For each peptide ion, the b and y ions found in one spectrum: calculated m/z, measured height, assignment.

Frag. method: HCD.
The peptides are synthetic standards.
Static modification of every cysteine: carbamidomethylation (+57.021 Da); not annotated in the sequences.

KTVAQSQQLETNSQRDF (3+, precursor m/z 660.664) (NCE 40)
166.0863 / 879 [y1]
230.1499 / 114 [b2]
264.6606 / 96 [b5²⁺]
281.1132 / 130 [y2]
329.2183 / 242 [b3]
372.2060 / 95 [b7²⁺]
400.2554 / 231 [b4]
436.2352 / 130 [b8²⁺]
437.2143 / 265 [y3]
528.3140 / 415 [b5]
565.2729 / 310 [y4]
615.3461 / 161 [b6]
652.3049 / 566 [y5]
743.4046 / 363 [b7]
766.3478 / 476 [y6]
867.3955 / 1000 [y7]
871.4632 / 375 [b8]
996.4381 / 605 [y8]
1109.5222 / 205 [y9]

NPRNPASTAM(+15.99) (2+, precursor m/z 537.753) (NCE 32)
166.0532 / 1000 [y1]
237.0903 / 383 [y2]
290.1535 / 32 [b5²⁺]
325.6721 / 106 [b6²⁺]
338.1380 / 74 [y3]
368.2041 / 48 [b3]
369.1881 / 27 [b7²⁺]
425.1701 / 60 [y4]
482.2470 / 169 [b4]
650.3369 / 290 [b6]
737.3689 / 190 [b7]
838.4166 / 255 [b8]
909.4537 / 343 [b9]

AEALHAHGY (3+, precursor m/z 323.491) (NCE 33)
182.0812 / 587 [y1]
201.0870 / 324 [b2]
239.1026 / 334 [y2]
272.1241 / 34 [b3]
292.6324 / 542 [y5²⁺]
349.1745 / 137 [y6²⁺]
376.1616 / 1000 [y3]
384.6930 / 54 [y7²⁺]
447.1987 / 302 [y4]
522.2671 / 53 [b5]
584.2576 / 282 [y5]
697.3416 / 57 [y6]
768.3787 / 20 [y7]